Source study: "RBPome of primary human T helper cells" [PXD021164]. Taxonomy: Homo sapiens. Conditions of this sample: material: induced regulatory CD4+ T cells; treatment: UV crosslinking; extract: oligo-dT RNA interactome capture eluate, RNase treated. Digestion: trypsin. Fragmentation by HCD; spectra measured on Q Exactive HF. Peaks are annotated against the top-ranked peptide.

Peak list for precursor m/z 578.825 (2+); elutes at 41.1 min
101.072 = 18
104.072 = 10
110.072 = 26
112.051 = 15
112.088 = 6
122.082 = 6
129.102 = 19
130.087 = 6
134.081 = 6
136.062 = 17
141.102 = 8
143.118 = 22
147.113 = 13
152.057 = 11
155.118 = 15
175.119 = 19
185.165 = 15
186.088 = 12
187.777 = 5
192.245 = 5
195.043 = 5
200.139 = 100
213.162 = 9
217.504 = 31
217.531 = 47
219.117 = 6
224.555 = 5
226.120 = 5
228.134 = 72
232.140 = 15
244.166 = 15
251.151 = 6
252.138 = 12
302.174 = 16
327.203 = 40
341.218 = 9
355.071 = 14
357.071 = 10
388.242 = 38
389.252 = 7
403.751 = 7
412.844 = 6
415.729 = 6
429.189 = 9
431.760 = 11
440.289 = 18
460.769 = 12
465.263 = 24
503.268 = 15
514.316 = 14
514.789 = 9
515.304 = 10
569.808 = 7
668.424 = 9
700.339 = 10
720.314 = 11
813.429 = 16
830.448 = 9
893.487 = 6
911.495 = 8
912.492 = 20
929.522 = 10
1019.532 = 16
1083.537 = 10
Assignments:
m/z 101.072: a1
m/z 112.088: imm R-NH3
m/z 175.119: y1
m/z 185.165: int. VI-CO
m/z 200.139: a2
m/z 213.162: int. VI
m/z 228.134: b2
m/z 232.140: y2
m/z 327.203: b3
m/z 388.242: y3
m/z 415.729: y7 2+
m/z 440.289: b4
m/z 465.263: y8 2+
m/z 503.268: y4
m/z 700.339: y6-NH3
m/z 813.429: y7-NH3
m/z 830.448: y7
m/z 912.492: y8-NH3
m/z 929.522: y8
Peptide: [Carbamidomethyl]-AVVIVDDRGR, more likely than not, 75% / something unlisted, less likely, 25%